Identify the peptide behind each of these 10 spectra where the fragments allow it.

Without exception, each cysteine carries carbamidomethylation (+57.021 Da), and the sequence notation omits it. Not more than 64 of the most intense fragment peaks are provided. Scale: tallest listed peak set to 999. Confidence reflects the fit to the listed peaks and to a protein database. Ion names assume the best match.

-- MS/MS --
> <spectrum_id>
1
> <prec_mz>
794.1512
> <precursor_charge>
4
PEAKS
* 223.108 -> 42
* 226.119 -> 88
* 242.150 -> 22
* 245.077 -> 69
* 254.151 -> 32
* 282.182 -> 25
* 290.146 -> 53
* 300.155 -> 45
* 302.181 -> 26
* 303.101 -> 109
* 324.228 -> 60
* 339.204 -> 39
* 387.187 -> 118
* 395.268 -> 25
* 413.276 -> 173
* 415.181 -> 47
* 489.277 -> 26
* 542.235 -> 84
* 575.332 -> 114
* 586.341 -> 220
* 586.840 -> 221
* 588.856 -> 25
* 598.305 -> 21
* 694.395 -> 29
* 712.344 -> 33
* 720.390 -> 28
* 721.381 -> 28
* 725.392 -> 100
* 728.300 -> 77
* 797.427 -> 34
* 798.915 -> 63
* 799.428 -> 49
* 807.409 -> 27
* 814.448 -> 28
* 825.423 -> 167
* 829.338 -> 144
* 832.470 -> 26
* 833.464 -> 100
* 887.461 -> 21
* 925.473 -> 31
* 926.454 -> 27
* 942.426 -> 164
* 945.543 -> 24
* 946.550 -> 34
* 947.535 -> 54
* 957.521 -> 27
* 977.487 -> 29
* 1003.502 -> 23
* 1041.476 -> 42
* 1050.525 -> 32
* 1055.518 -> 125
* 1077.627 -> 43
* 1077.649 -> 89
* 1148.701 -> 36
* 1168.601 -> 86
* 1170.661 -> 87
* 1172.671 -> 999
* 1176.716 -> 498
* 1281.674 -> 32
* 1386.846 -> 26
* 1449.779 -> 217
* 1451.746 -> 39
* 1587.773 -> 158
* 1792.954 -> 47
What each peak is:
y2 +DR: 290.146
y4 +HD: 542.235
y6 +AD: 728.300
y7 +T: 829.338
y7 2+: 415.181
y8 +L: 942.426
y9 +L: 1055.518
y10 +L: 1168.601
y11 +L: 1281.674
y13 +PA: 1449.779
y13 2+: 725.392
y14 2+ +F: 798.915
y16 +PV: 1792.954
b5: 598.305
b6 +N: 712.344
b7 +L: 825.423
b9 +PQ: 1050.525
b18 2+: 1003.502
b7-H2O: 807.409
a2: 223.108
a7: 797.427
int GPV: 254.151
int PAL: 282.182
int LPQ: 339.204
int PALL: 395.268
int PLHNL: 575.332
Best candidate: YSPLHNLPQCNGPVFPALLLLTADHDDR (almost certain, 99%)
Modifications: only the fixed ones
Calculated monoisotopic mass: 3172.5764 Da
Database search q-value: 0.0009
Protein match: Prolyl endopeptidase isoform X1 (LOC101886774, A0AC58I1G7)
Observed mass: 3172.576 Da
Order not fixed by the main ion series: Y1-H5, P8-Q9, C10-G12, P13-V14, P16-A17, A23-D24, H25-D26, D27-R28

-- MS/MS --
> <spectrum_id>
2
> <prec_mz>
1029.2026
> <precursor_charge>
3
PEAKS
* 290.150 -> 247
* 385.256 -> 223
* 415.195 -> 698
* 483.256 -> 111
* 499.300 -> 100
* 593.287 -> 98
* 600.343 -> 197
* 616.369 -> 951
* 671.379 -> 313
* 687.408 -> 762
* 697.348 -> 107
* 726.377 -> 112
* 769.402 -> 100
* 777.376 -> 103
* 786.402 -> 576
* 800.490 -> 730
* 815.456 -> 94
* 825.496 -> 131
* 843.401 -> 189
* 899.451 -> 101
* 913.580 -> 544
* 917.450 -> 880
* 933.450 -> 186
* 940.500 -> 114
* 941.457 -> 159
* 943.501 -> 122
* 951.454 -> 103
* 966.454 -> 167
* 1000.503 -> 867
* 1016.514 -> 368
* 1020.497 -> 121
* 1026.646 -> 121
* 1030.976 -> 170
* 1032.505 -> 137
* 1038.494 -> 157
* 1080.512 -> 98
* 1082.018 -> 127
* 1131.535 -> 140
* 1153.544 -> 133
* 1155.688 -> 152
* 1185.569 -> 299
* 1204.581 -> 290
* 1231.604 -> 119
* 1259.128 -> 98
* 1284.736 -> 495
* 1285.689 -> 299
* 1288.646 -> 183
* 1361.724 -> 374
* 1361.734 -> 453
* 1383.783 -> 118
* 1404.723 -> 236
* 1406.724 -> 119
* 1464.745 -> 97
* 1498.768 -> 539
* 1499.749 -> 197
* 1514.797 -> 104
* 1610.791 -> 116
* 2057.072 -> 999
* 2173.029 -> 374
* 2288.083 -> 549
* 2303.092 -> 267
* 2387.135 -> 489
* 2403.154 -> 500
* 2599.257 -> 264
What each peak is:
y6: 616.369
y7 +A: 687.408
y8 +L: 800.490
y9 +I: 913.580
y10 +L: 1026.646
y11 +E: 1155.688
y12 +E: 1284.736
y13 +V: 1383.783
b11: 1185.569
b11 2+: 593.287
b20: 2173.029
y26-H2O 2+: 1361.724
b15-H2O 2+: 777.376
b16-NH3 2+: 843.401
b27-H2O 2+: 1404.723
Best candidate: FPTHTIM[Oxidation]AGNVVTGEMVEELILAGADIIK (highly likely, 90%)
Modifications: oxidation on M7
Calculated monoisotopic mass: 3084.5875 Da
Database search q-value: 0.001
Protein match: GMP reductase (gmpr2, Q1RLT1)
Observed mass: 3084.586 Da
Order not fixed by the main ion series: F1-V11, V12-M16, G24-K29

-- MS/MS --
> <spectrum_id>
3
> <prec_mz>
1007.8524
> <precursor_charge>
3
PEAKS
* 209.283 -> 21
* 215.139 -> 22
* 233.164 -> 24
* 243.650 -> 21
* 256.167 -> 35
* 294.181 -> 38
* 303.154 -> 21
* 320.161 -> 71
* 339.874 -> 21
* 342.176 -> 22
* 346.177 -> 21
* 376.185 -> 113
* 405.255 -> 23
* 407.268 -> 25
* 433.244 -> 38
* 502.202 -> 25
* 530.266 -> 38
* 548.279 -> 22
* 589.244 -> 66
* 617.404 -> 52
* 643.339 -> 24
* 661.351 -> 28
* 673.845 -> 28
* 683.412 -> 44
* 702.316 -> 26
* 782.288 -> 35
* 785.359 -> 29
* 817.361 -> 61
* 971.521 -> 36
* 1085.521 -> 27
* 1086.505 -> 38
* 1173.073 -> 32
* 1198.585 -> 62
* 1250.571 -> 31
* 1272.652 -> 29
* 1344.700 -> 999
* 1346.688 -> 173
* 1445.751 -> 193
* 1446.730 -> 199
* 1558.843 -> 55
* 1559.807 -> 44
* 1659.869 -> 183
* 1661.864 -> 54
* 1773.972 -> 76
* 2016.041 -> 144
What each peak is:
y8: 971.521
y11 +PEF: 1344.700
y12 +T: 1445.751
y13 +L: 1558.843
y14 +T: 1659.869
b3 +ATF: 320.161
b4 +L: 433.244
b5 +D: 548.279
b6 +L: 661.351
b5-H2O: 530.266
b6-H2O: 643.339
b14-NH3: 1559.807
int IT: 215.139
int NNL: 342.176
int FLD: 376.185
Best candidate: ATFLDLSCNNLITLTPEFCSLTHLIK (highly likely, 90%)
Modifications: only the fixed ones
Calculated monoisotopic mass: 3020.5351 Da
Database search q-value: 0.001
Protein match: Leucine-rich repeat-containing protein 59 (lrrc59, Q6NWG1)
Observed mass: 3020.535 Da
Order not fixed by the main ion series: A1-F3, S7-I12, P16-F18, C19-K26

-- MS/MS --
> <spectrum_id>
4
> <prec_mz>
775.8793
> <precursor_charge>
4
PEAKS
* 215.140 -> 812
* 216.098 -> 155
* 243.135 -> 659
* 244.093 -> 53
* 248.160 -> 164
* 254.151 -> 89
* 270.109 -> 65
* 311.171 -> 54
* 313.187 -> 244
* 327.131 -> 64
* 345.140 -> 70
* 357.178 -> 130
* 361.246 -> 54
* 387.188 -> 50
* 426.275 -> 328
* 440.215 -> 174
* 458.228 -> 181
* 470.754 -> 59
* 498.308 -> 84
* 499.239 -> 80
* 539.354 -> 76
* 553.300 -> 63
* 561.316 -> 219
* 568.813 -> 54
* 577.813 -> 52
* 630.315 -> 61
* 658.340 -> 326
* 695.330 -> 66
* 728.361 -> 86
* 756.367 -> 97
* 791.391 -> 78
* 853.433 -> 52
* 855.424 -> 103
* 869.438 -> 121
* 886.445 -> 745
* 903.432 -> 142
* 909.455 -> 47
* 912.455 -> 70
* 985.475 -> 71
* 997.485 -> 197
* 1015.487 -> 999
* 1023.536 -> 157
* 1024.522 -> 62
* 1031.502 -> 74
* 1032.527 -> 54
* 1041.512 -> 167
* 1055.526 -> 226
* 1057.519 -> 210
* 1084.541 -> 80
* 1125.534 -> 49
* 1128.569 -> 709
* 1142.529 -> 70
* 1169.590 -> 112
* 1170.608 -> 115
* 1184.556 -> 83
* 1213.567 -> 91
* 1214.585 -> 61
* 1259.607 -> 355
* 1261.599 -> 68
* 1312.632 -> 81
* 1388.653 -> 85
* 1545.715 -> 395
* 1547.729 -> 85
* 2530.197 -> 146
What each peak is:
y2 +TK: 248.160
y3 +L: 361.246
y4 +H: 498.308
y5 +C: 658.340
y6 2+ +D: 387.188
y7 +L: 886.445
y8 +E: 1015.487
y9 +L: 1128.569
y10 +M: 1259.607
y10 2+: 630.315
y11 +E: 1388.653
y18 2+: 1041.512
y22: 2530.197
b2 +IE: 243.135
b3 +N: 357.178
b4 +T: 458.228
b13 2+: 728.361
b26 3+: 985.475
y8-H2O: 997.485
y8-H2O 2+: 499.239
b4-H2O: 440.215
b5-H2O: 553.300
b17-H2O 2+: 912.455
b22-NH3 2+: 1213.567
a2: 215.140
int NT: 216.098
int EN: 244.093
int ENT-H2O: 327.131
int ENT: 345.140
Best candidate: IENTIEAFTHAVEVGTEMLELDCHLTK (almost certain, 99%)
Modifications: only the fixed ones
Calculated monoisotopic mass: 3099.4893 Da
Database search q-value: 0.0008
Protein match: Glycerophosphodiester phosphodiesterase domain containing 3 (gdpd3a, Q6P2T3)
Observed mass: 3099.488 Da
Order not fixed by the main ion series: I1-E2, E6-T9, H10-E13, V14-T16

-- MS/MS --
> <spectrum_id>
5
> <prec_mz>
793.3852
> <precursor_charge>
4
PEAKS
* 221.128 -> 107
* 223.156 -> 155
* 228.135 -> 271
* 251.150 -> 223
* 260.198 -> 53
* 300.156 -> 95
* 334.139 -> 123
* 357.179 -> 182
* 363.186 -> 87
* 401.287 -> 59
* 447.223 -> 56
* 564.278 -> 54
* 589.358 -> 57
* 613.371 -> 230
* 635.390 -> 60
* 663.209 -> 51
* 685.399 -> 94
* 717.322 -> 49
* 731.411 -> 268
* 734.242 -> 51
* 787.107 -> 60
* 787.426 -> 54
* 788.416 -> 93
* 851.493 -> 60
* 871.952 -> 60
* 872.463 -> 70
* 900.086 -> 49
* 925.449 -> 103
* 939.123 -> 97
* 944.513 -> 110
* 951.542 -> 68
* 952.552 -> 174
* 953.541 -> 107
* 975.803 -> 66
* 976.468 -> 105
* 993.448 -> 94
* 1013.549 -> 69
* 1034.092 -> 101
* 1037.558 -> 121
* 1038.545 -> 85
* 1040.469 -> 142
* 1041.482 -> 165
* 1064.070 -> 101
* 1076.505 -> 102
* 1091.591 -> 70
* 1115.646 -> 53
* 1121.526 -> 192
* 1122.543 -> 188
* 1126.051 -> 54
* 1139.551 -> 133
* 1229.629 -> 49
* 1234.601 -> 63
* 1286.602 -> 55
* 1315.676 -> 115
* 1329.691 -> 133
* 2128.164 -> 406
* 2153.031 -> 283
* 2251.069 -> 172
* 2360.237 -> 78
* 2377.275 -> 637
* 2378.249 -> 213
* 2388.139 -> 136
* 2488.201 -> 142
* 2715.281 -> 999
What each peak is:
y2 +LK: 260.198
y6: 731.411
y8 +NV: 944.513
y9 +F: 1091.591
y11 +SH: 1315.676
y18 2+: 1076.505
y19 +V: 2251.069
y19 2+: 1126.051
y20 +H: 2388.139
y23 +PET: 2715.281
b2 +NL: 228.135
b3 +E: 357.179
b18 2+: 1040.469
int PETHV: 564.278
Best candidate: NLEVPETHVATFECEVSHFNVPSTWLK (highly likely, 90%)
Modifications: only the fixed ones
Calculated monoisotopic mass: 3169.5179 Da
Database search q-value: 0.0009
Protein match: Titin isoform X1 (ttn.2, A0AC58GHF7)
Observed mass: 3169.512 Da
Order not fixed by the main ion series: N1-L2, P5-T7, A10-V16, S17-H18, N20-V21, P22-W25, L26-K27

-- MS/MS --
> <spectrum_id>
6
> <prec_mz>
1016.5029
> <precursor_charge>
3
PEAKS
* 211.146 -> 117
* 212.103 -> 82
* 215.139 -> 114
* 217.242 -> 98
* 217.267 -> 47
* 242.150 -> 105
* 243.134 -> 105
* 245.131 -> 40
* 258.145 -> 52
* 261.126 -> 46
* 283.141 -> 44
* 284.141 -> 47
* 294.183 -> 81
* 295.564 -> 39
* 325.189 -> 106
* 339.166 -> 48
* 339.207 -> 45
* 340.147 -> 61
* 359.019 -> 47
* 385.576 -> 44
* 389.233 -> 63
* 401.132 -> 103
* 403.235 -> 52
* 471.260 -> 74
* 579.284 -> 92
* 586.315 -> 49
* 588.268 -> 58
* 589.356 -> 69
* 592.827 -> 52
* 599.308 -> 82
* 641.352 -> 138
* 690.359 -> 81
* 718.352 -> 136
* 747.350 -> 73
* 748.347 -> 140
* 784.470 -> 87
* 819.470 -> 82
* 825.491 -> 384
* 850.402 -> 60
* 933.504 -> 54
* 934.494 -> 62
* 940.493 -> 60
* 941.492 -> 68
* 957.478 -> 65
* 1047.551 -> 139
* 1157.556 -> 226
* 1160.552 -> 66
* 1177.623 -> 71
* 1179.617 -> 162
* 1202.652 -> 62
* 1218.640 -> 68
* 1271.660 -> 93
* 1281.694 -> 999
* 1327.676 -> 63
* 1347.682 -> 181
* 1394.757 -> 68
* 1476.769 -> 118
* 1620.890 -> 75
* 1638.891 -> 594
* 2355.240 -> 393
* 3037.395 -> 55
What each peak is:
y7: 819.470
y8 +D: 934.494
y10 2+ +HL: 592.827
y11 +P: 1281.694
y11 2+: 641.352
y12 +I: 1394.757
y14 +PF: 1638.891
y14-H2O: 1620.890
b4-H2O: 401.132
int PWYTGL: 718.352
Best candidate: ESSDLCPWYTGLPFIPHLDSLPIFSR (about even, 60%)
Observed mass: 3046.487 Da

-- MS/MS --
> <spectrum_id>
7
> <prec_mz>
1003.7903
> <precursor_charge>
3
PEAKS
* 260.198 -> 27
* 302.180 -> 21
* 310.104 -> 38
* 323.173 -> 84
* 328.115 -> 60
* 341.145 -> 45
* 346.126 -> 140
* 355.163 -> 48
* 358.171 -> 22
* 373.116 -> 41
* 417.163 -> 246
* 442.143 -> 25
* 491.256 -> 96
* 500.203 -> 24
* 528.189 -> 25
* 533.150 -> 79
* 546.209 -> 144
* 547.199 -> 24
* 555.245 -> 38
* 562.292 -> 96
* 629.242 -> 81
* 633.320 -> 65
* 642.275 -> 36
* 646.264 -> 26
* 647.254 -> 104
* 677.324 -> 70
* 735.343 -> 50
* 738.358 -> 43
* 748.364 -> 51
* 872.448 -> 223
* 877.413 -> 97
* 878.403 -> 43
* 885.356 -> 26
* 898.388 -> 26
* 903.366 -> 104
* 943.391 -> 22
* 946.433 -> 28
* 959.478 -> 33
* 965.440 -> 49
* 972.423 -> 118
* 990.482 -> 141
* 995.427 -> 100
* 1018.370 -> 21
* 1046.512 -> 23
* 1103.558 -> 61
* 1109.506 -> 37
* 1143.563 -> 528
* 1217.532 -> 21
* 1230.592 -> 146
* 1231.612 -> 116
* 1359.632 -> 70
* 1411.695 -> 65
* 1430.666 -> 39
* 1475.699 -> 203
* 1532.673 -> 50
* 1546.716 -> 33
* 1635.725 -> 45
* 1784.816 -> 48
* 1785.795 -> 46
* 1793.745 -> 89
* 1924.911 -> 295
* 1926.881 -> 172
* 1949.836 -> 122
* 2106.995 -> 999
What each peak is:
y5: 491.256
y6 +A: 562.292
y7 +A: 633.320
y10 +PAA: 872.448
y11 +S: 959.478
y12 +S: 1046.512
y13 +P: 1143.563
y14 +S: 1230.592
y15 +E: 1359.632
y16 +A: 1430.666
y20: 1784.816
y23 +PPQ: 2106.995
b3 +[Acetyl]-SSE: 346.126
b4 +A: 417.163
b5 +E: 546.209
b6 +T: 647.254
b8 +QQ: 903.366
y24-NH3 2+: 1109.506
b3-H2O: 328.115
b5-H2O: 528.189
b6-H2O: 629.242
b8-H2O: 885.356
int QPP: 323.173
int PAAD: 355.163
int TQQ: 358.171
int PAADAE: 555.245
Best candidate: [Acetyl]-SSEAETQQPPQPAADAESPSSPAAAATAGDK (almost certain, 99%)
Modifications: acetylation on the N-terminus
Calculated monoisotopic mass: 3008.3483 Da
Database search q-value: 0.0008
Protein match: Y-box-binding protein 1 (ybx1, B5DE31)
Observed mass: 3008.349 Da
Order not fixed by the main ion series: S1-E3, P9-Q11, P12-D15, P22-A24, T27-K31

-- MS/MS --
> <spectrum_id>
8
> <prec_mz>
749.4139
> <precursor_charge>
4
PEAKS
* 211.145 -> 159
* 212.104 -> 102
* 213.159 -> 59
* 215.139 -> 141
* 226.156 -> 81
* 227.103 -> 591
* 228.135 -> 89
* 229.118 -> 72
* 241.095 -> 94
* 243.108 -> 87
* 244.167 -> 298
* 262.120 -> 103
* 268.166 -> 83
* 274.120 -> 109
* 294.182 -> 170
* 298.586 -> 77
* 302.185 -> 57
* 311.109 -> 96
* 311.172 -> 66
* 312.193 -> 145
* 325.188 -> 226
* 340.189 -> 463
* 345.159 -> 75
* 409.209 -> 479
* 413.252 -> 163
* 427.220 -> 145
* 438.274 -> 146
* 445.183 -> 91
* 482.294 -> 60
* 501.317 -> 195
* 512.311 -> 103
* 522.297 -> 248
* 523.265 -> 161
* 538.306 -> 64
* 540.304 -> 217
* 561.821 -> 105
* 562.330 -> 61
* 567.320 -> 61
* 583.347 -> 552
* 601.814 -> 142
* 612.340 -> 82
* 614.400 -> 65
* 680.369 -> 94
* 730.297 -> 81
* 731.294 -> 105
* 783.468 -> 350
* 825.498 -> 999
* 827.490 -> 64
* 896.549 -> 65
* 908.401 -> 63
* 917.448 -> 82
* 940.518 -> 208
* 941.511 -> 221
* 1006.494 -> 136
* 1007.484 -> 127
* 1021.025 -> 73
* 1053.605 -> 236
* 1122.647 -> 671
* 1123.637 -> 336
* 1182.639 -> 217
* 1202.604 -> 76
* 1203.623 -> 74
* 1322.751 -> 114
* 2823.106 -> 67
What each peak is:
y2 +PK: 244.167
y5 +PEI: 583.347
y7 +SL: 783.468
y8 +I: 896.549
y10 +PE: 1122.647
y10 2+: 561.821
y12 +SL: 1322.751
b2 +IV: 213.159
b4 +YM[Oxidation]: 523.265
b9: 1006.494
y2-H2O: 226.156
b8-H2O: 917.448
b11-H2O: 1202.604
int TLP-H2O: 294.182
int TLP: 312.193
int LPE: 340.189
int PEIS: 427.220
int PEISL: 540.304
Best candidate: IVYM[Oxidation]PDISAITLPEISLPEISLPEIPK (highly likely, 90%)
Modifications: oxidation on M4
Calculated monoisotopic mass: 2993.6287 Da
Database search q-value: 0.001
Protein match: Apolipoprotein Bb, tandem duplicate 1 isoform X1 (apobb.1, A0A8M2B7H0)
Observed mass: 2993.626 Da
Order not fixed by the main ion series: I1-V2, Y3-M4, P5-A9, I10-I15, S16-L17, P18-E19, S21-L22, P23-I25, P26-K27

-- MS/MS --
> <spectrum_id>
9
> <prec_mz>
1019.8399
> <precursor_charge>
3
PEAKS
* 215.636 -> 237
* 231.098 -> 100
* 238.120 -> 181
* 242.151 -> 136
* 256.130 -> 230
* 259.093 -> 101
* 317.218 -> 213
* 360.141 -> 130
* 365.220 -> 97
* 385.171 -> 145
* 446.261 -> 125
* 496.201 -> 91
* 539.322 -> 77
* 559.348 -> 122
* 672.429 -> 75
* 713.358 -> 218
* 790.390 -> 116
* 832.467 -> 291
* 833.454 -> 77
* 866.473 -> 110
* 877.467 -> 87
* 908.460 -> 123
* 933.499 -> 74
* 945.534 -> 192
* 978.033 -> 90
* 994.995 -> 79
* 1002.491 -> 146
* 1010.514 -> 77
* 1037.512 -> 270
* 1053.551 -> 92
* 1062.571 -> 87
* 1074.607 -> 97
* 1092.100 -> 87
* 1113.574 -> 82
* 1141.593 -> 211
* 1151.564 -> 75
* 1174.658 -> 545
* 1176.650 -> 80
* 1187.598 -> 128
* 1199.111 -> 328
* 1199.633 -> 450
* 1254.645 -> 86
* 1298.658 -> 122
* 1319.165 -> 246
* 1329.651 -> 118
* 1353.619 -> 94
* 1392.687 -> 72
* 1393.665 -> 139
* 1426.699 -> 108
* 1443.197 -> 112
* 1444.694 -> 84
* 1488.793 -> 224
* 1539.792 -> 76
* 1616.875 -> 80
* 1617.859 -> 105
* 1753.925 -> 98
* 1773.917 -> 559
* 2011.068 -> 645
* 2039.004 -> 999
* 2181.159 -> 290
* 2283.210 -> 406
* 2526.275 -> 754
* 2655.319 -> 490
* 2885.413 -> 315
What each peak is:
y3 +GLK: 317.218
y4 +E: 446.261
y5 +L: 559.348
y6 +I: 672.429
y7 +C: 832.467
y8 +L: 945.534
y10 +TQ: 1174.658
y13 +NSI: 1488.793
y14 +Q: 1616.875
y15 +H: 1753.925
y15 2+: 877.467
y18 +GSL: 2011.068
y19 2+ +L: 1062.571
y20 +G: 2181.159
y21 2+ +T: 1141.593
y22 2+ +D: 1199.111
y23 +E: 2526.275
y24 +E: 2655.319
y25 2+ +E: 1392.687
y26 +T: 2885.413
y26 2+: 1443.197
y23-H2O 2+: 1254.645
y24-H2O 2+: 1319.165
b3-H2O: 256.130
b4-H2O: 385.171
int TE: 231.098
int QL: 242.151
int EE: 259.093
int TEE: 360.141
Best candidate: ATTEEEDTGLGSLHQNSITQLCILEGLK (almost certain, 99%)
Modifications: only the fixed ones
Calculated monoisotopic mass: 3056.4972 Da
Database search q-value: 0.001
Protein match: Actin-related protein 2/3 complex subunit (zgc:86896, A9JRP8)
Observed mass: 3056.498 Da
Order not fixed by the main ion series: A1-T2, G11-L13, N16-I18, T19-Q20, G26-K28

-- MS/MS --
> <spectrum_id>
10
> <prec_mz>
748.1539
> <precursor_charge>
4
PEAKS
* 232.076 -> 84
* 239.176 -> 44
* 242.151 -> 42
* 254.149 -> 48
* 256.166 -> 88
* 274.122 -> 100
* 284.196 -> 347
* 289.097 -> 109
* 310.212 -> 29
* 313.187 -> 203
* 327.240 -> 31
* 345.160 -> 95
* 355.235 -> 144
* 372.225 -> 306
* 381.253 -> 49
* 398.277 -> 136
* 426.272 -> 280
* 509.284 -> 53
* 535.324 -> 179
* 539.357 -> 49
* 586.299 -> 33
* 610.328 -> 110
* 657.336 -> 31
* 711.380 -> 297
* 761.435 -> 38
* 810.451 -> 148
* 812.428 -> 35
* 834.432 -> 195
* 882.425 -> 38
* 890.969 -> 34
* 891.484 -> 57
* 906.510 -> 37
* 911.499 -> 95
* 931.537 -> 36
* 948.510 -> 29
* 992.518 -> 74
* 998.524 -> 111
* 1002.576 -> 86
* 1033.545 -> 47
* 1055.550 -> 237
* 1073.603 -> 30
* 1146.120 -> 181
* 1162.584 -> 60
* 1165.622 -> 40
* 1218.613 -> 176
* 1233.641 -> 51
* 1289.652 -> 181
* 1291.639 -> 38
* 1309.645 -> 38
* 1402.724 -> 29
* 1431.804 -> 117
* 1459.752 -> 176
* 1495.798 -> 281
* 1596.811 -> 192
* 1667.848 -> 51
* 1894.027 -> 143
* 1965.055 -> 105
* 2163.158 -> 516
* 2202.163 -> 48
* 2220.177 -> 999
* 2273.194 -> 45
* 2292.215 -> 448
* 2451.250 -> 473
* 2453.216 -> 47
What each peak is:
y4: 372.225
y5 +H: 509.284
y6 +T: 610.328
y7 +T: 711.380
y8 +V: 810.451
y9 +T: 911.499
y10 +S: 998.524
y11 +G: 1055.550
y12 +Y: 1218.613
y13 +A: 1289.652
y14 +I: 1402.724
y15 +G: 1459.752
y16 +H: 1596.811
y17 +A: 1667.848
y17 2+: 834.432
y18 2+ +L: 890.969
y19 +L: 1894.027
y20 +A: 1965.055
y21 2+ +T: 1033.545
y22 +P: 2163.158
y23 +G: 2220.177
y24 2+ +A: 1146.120
y25 +C: 2451.250
b3 +GLI: 284.196
b4 +A: 355.235
b5 +A: 426.272
b6 +I: 539.357
b30 3+: 948.510
y23-H2O: 2202.163
y24-H2O: 2273.194
a4: 327.240
a5: 398.277
int CA: 232.076
int GIA: 242.151
int IAA: 256.166
int IC: 274.122
int CAG: 289.097
int AIC: 345.160
Best candidate: GLIAAICAGPTALLAHGIAYGSTVTTHPGAK (almost certain, 99%)
Modifications: only the fixed ones
Calculated monoisotopic mass: 2988.5855 Da
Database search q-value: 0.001
Protein match: Parkinson disease protein 7 homolog (park7, Q5XJ36)
Observed mass: 2988.586 Da
Order not fixed by the main ion series: G1-I3, P28-A30

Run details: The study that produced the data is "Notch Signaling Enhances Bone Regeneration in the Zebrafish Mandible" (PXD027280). The sample was prepared from Danio rerio. Homogenized mandible tissue protein (200 µg) digested by FASP with LysC and trypsin, C18 desalted; nanoUPLC 180 min reversed-phase gradient on Q Exactive HF, positive ESI, Top15 data-dependent HCD. Proteins were subjected to digestion with trypsin. The spectra were recorded on Q Exactive HF. These are deconvoluted peaks, so an ion of higher charge, the precursor included, can appear at its 1+ m/z.